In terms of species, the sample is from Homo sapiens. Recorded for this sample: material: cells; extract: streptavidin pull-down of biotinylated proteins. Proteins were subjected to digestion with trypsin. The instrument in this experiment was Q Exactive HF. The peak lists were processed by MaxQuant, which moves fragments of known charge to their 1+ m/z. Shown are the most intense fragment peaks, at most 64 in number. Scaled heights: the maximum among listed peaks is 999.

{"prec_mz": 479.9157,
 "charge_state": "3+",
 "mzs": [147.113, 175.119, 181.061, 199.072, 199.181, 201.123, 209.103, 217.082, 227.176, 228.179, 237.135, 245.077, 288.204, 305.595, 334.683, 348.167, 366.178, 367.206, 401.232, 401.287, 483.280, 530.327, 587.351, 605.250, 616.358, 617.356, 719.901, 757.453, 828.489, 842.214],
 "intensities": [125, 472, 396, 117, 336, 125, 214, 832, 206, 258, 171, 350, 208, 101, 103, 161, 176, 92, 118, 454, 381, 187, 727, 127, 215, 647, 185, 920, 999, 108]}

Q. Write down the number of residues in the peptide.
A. It has 13 residues.

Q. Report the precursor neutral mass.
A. Applying (m/z − 1.00728) × 3 yields 1436.725 Da.

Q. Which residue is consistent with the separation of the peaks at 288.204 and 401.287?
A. Peak-to-peak difference 113.083; matches leucine or isoleucine (L/I), residue mass 113.084.

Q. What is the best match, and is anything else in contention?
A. {"DEEVHAGLGELLR": 0.99}

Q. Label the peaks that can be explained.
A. 175.119 -> y1 | 199.181 -> internal LL-CO | 209.103 -> internal HA | 217.082 -> a2 | 227.176 -> internal LL | 237.135 -> internal VH | 245.077 -> b2 | 288.204 -> y2 | 348.167 -> internal EVH-H2O | 366.178 -> internal EVH | 401.287 -> y3 | 483.280 -> y9²⁺ | 530.327 -> y4 | 587.351 -> y5 | 757.453 -> y7 | 828.489 -> y8

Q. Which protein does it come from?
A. Serpin H1 (SERPINH1, P50454), residues 104 to 116.

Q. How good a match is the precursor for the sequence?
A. By calculation the m/z is 479.9159, which means an error of -0.5 ppm.

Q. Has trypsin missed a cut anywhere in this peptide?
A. The peptide contains none.